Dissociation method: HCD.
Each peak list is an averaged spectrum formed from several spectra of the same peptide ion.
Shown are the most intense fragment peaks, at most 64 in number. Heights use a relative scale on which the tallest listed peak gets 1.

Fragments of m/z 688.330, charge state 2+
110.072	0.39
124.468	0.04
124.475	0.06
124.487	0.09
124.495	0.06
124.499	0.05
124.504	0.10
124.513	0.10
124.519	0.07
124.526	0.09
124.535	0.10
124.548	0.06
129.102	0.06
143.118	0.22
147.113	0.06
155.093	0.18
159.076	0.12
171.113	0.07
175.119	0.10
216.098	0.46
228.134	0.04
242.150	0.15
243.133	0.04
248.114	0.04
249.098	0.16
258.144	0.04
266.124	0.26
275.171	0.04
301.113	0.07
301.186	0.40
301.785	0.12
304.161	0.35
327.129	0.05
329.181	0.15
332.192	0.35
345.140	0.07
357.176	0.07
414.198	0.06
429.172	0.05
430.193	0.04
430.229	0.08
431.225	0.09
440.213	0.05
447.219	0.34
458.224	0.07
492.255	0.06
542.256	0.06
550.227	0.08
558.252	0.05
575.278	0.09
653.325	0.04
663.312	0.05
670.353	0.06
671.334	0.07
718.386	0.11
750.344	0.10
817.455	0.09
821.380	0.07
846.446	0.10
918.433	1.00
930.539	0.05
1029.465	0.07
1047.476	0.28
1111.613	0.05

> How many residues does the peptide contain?
It has 13 residues.

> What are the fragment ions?
y1	175.12
y2	304.16
y4	550.23
y5	663.31
y6	750.34
y7	821.38
y8	918.43
y9	1047.48
b2	159.08
b3	216.10
b4	329.18
b5	458.22
y9-H2O	1029.47
b5-H2O	440.21
a4	301.19
a5	430.23
internal GGI	228.13
internal GGIE	357.18

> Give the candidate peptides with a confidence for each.
  TGGIEPASIMDER - near certain

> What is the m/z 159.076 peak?
For m/z 159.076, the assignment is b2: the first 2 residues (TG), charge 1+.

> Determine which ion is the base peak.
For m/z 918.433, the assignment is y8: the last 8 residues (PASIMDER), charge 1+.

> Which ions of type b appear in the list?
b2, b3, b4 and b5.